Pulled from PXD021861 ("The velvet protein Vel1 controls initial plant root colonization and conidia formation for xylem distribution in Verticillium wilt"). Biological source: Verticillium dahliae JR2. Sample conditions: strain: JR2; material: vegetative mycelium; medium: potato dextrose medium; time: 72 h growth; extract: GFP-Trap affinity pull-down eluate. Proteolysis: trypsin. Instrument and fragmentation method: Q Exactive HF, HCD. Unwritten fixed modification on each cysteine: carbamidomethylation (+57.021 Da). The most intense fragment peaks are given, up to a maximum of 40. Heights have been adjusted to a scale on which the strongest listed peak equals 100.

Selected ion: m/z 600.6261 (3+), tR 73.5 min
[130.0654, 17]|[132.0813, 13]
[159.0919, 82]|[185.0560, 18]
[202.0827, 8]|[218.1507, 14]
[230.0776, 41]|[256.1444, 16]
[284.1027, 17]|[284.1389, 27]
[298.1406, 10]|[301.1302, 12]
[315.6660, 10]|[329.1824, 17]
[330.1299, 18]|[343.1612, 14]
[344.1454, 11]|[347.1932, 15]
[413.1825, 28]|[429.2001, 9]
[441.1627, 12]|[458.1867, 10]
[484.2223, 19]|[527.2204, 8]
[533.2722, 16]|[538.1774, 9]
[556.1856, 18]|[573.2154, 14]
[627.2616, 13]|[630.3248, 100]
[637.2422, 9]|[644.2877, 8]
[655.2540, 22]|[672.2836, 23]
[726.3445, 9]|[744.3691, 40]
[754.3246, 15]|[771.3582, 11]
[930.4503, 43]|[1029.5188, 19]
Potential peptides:
  DNLDDVVVWNPWEAK | very strong
Modifications: none
Mass error: +2.1 ppm
Bonds covered: 12 of 14
Protein match: Glucose-6-phosphate 1-epimerase (BJF96_g875, A0A2J8CG82)
Residues: 258-272
Order taken from the database: D1-N2, A14-K15
Matched peaks: 159.09 (immonium W); 202.08 (a2); 218.15 (y2); 230.08 (b2); 256.14 (internal-PW-CO); 284.14 (internal-PW); 301.13 (internal-WN); 315.67 (y5 2+); 329.18 (y3-H2O); 330.13 (internal-DDV); 343.16 (b3); 344.15 (internal-LDD); 347.19 (y3); 413.18 (internal-PWE); 429.20 (internal-DDVV); 441.16 (b4-NH3); 458.19 (b4); 484.22 (internal-PWEA); 533.27 (y4); 556.19 (b5-NH3); 573.22 (b5); 630.32 (y5); 644.29 (a6); 655.25 (b6-NH3); 672.28 (b6); 744.37 (y6); 754.32 (b7-NH3); 771.36 (b7); 930.45 (y7); 1029.52 (y8)